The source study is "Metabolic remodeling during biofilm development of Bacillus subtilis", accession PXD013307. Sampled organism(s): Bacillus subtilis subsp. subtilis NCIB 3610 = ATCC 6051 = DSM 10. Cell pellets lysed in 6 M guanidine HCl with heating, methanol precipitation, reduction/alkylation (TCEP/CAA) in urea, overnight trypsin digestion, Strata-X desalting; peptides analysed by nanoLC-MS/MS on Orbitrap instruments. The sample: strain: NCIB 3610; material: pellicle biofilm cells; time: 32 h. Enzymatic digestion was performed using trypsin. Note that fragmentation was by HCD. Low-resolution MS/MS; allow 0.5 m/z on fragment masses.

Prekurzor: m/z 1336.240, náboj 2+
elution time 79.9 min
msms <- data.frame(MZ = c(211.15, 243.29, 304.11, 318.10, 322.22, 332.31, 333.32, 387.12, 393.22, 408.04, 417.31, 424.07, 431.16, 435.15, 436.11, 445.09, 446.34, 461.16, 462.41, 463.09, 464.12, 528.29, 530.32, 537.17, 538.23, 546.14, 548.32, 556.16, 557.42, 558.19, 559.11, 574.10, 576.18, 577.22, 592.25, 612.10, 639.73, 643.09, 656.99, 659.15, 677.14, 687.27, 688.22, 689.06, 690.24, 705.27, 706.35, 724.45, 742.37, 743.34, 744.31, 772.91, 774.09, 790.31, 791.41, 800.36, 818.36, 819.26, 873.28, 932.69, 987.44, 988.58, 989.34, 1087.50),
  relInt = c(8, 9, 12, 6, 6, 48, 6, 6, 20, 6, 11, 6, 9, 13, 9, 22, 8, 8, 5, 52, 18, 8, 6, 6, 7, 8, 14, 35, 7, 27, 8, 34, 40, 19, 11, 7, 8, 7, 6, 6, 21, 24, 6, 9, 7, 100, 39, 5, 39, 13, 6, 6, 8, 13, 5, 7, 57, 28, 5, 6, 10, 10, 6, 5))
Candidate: ELPAYMIPAYLIPLVNMPLTLNGK
Confidence in the match: 0.90
Cleavages seen: 8 of 23
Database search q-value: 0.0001
Protein match: Plipastatin synthase subunit A (ppsA, P39845)
Observed mass: 2670.465 Da
Order taken from the database: E1-Y5, P8-V15, P18-T20, N22-K24
Peaks accounted for: 318.10 -> y3; 322.22 -> b3-H2O; 393.22 -> b4-H2O; 431.16 -> y4; 546.14 -> a5; 556.16 -> b5-H2O; 574.10 -> b5; 687.27 -> b6-H2O; 705.27 -> b6; 706.35 -> b6 M+1; 724.45 -> y7-H2O; 742.37 -> y7; 743.34 -> y7 M+1; 790.31 -> a7; 800.36 -> b7-H2O; 818.36 -> b7; 819.26 -> b7 M+1; 873.28 -> y8; 987.44 -> y9